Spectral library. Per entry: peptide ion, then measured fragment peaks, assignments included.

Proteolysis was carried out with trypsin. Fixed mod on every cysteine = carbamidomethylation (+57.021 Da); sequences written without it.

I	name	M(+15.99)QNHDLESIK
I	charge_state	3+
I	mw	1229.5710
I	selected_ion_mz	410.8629
# m/z;Abundance;annotation
84.044;250;E-H2O immonium
84.081;220;K-NH3 immonium
86.100;445;
102.056;208;E immonium
129.104;437;y1-H2O
147.113;337;y1
175.119;187;
228.131;270;
260.195;250;y2
262.147;354;
267.122;354;
284.148;208;
303.199;187;
329.166;187;
333.188;188;
338.167;187;
338.186;187;
347.232;417;y3
406.182;187;
448.226;250;
458.262;292;y4-H2O
476.274;282;y4
478.250;255;y8²⁺
589.362;276;y5
591.262;208;
595.280;999;
595.304;208;
608.288;239;
608.317;312;
679.358;270;
704.384;292;y6
789.312;188;
794.358;255;
794.389;316;
821.422;649;
821.479;333;
1066.533;437;y9-NH3
1166.600;625;
1196.551;237;
1213.568;624;
Match confidence: almost certain, 99%

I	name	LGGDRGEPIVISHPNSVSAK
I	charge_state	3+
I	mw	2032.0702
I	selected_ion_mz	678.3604
# m/z;Abundance;annotation
84.085;419;
86.099;368;L/I immonium
110.073;440;H immonium
129.105;259;
130.089;285;y1-NH3
147.113;362;y1
212.101;362;
226.155;285;
240.134;388;
242.153;266;
244.163;441;
245.171;259;
281.126;362;PNS-H2O internal
299.134;362;PNS internal
305.185;285;y3
491.273;259;y5
556.289;273;b6
572.236;259;
657.323;362;
668.286;388;
669.310;292;
685.308;471;
685.331;999;b7
702.342;310;
702.367;740;y7
704.372;441;
815.420;266;b16²⁺
832.416;389;
867.450;445;
895.437;621;
895.473;549;b9
966.504;414;
966.564;285;
994.500;336;
1039.536;233;y10
1113.504;259;
1166.677;259;
1194.641;674;b12
1303.696;285;
1331.698;285;b13
Match confidence: almost certain, 99%